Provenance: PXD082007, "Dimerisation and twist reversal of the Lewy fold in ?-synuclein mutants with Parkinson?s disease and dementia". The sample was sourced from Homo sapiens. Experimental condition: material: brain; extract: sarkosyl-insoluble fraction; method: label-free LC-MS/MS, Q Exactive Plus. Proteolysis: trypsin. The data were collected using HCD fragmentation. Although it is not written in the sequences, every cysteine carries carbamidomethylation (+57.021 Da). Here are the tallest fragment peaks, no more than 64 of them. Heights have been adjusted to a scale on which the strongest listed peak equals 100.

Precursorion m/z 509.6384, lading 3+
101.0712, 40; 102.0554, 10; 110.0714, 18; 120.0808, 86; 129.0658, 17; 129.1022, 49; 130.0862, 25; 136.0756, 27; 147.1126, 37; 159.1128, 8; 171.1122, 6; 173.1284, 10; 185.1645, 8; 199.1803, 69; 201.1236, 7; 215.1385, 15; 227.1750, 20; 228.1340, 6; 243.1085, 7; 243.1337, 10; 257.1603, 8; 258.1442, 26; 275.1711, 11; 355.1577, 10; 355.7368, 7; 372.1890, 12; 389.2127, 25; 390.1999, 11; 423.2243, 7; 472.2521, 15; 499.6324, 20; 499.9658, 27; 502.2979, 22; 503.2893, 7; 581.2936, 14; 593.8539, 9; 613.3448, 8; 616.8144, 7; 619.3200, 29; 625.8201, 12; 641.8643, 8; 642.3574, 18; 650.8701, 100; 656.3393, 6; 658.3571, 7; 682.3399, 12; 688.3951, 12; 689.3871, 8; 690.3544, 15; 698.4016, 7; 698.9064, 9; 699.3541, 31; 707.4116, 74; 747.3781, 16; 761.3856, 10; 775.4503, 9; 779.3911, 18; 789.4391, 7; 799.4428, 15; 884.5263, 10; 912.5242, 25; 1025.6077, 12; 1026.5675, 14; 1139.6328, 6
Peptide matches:
1) ILNARGLTSVINQK (confidence 0.99)
PTMs: none
Calculated mass: 1525.8940 Da
Error: -0.4 ppm
Intensity explained: 53%
Backbone bonds with an ion: 9 of 13
Termini: one end was not made by the enzyme
Order taken from the database: A4-L7, S9-V10
Peak labels:
101.0712, 40 immonium Q; 102.0554, 10 none; 110.0714, 18 none; 120.0808, 86 none; 129.0658, 17 none; 129.1022, 49 y1-H2O; 130.0862, 25 y1-NH3; 136.0756, 27 none; 147.1126, 37 y1; 159.1128, 8 none; 171.1122, 6 internal-GL; 173.1284, 10 none; 185.1645, 8 none; 199.1803, 69 a2; 201.1236, 7 none; 215.1385, 15 internal-LT; 227.1750, 20 b2; 228.1340, 6 internal-LN; 243.1085, 7 internal-NQ; 243.1337, 10 none; 257.1603, 8 y2-H2O; 258.1442, 26 y2-NH3; 275.1711, 11 y2; 355.1577, 10 none; 355.7368, 7 none; 372.1890, 12 y3-NH3; 389.2127, 25 y3; 390.1999, 11 none; 423.2243, 7 none; 472.2521, 15 none; 499.6324, 20 none; 499.9658, 27 none; 502.2979, 22 y4; 503.2893, 7 none; 581.2936, 14 none; 593.8539, 9 y11^2; 613.3448, 8 none; 616.8144, 7 none; 619.3200, 29 none; 625.8201, 12 none; 641.8643, 8 y12-H2O^2; 642.3574, 18 y12-NH3^2; 650.8701, 100 y12^2; 656.3393, 6 none; 658.3571, 7 none; 682.3399, 12 none; 688.3951, 12 y6; 689.3871, 8 none; 690.3544, 15 none; 698.4016, 7 y13-H2O^2; 698.9064, 9 y13-H2O^2+i; 699.3541, 31 none; 707.4116, 74 y13^2; 747.3781, 16 none; 761.3856, 10 none; 775.4503, 9 none; 779.3911, 18 none; 789.4391, 7 y7; 799.4428, 15 none; 884.5263, 10 y8-H2O; 912.5242, 25 none; 1025.6077, 12 b10; 1026.5675, 14 none; 1139.6328, 6 none